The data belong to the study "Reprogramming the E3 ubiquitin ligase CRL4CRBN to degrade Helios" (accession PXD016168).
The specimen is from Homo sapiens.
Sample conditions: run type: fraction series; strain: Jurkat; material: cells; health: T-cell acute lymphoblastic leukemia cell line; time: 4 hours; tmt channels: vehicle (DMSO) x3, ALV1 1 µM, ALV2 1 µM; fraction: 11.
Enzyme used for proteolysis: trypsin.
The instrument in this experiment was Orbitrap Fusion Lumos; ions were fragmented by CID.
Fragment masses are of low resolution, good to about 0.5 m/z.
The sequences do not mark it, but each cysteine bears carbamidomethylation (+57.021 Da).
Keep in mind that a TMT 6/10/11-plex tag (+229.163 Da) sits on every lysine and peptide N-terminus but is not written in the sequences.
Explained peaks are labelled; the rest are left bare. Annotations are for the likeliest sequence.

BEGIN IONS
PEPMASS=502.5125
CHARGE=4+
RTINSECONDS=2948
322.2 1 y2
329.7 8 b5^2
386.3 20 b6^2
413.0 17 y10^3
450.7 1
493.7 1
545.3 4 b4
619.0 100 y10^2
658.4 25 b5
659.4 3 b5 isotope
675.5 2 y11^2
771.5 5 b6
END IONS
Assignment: GGSNLIPLEGHEHDFR (confidence 90%)
Chemical formula: C85[13C]4H136N25[15N]O27
Theoretical neutral mass: 2006.0173 Da
Precursor error: +1.8 ppm
Explained intensity: 98%
Backbone bonds with an ion: 4 of 15
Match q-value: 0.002
Observed mass: 2006.021 Da
Residues whose order the peaks leave open: G1-N4, P7-D14, F15-R16